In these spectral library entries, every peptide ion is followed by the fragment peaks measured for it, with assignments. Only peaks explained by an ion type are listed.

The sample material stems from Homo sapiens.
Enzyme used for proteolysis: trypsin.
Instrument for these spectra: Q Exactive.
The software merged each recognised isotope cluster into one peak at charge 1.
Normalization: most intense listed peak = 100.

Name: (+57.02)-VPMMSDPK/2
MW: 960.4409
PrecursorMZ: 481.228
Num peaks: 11
129.10 100 a(1)
130.09 9 y(1)-NH3
147.11 24 y(1)
226.15 16 a(2)
244.17 88 y(2)
254.15 4 b(2)
360.14 5 int(PMM)
562.20 38 int(PMMSD)
708.30 4 y(6)
718.29 5 b(6)
805.36 29 y(7)
ID confidence: probable, 90%

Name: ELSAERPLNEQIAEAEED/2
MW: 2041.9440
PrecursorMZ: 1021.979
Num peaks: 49
173.09 20 int(AE-CO)
183.08 10 int(AE-H2O)
185.13 4 int(IA)
201.09 74 int(AE)
215.14 23 a(2)
225.12 4 b(2)-H2O
241.08 26 int(EE-H2O)
243.13 14 b(2)
245.08 74 y(2)-H2O
259.09 25 int(EE)
263.09 36 y(2)
272.12 24 int(AEA)
312.12 16 int(EAE-H2O)
312.15 4 b(3)-H2O
314.17 4 int(IAE)
330.13 38 int(EAE)
330.16 5 b(3)
374.12 20 y(3)-H2O
392.13 12 y(3)
401.17 17 int(AEAE)
444.22 4 int(SAER)
445.16 4 y(4)-H2O
463.17 9 y(4)
582.29 8 int(PLNEQ)
592.21 4 y(5)
663.24 5 y(6)
668.34 9 b(6)-H2O
686.35 33 b(6)
695.37 3 int(PLNEQI)
726.38 9 b(13) 2+
790.89 3 b(14) 2+
817.90 4 b(15)-NH3 2+
896.48 17 b(8)
1010.53 13 b(9)
1111.58 4 a(10)
1121.56 15 b(10)-H2O
1139.58 28 b(10)
1249.62 27 b(11)-H2O
1250.60 4 b(11)-NH3
1267.63 100 b(11)
1352.72 50 a(12)
1362.70 28 b(12)-H2O
1380.71 62 b(12)
1423.74 23 a(13)
1451.75 68 b(13)
1552.80 18 a(14)
1580.79 80 b(14)
1651.83 31 b(15)
1780.87 15 b(16)
ID confidence: secure, 99%